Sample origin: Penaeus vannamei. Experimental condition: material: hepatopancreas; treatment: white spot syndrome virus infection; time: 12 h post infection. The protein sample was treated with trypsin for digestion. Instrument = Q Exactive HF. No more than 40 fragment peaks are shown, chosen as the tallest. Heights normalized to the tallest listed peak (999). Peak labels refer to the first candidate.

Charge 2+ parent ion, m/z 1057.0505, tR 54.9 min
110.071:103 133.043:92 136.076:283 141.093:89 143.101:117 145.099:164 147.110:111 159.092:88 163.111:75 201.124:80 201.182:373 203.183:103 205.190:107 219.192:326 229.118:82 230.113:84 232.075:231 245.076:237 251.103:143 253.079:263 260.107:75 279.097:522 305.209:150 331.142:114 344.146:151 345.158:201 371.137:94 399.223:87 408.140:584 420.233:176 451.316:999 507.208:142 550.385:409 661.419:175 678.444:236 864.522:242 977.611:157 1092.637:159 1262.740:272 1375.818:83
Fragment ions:
y1 +K[+304.2054] 451.32
y2 +V 550.39
y3 +Q 678.44
y4 +W 864.52
y5 +L 977.61
y6 +D 1092.64
y8 +GL 1262.74
y9 +L 1375.82
b2 +YD 279.10
b3 +E 408.14
b4 +V 507.21
y3-NH3 661.42
a2 251.10
internal EV-CO 201.12
internal EV 229.12
internal C[+57.0215]A 232.08
internal DE 245.08
internal VC[+57.0215] 260.11
internal VC[+57.0215]A 331.14
internal DEV 344.15
internal C[+57.0215]AL 345.16
internal LGLD 399.22
immonium C(cam) 133.04
immonium Y 136.08
immonium W 159.09
Candidate sequences:
- YDEVC[+57.0215]ALGLDLWQVK[+304.2054] | 99%
Theoretical neutral mass: 2112.0868 Da | Mass error: -0.2 ppm | Explained intensity: 71% | Neutral mass: 2112.086 Da | Residues whose order the peaks leave open: Y1-D2, C5-A6, G8-L9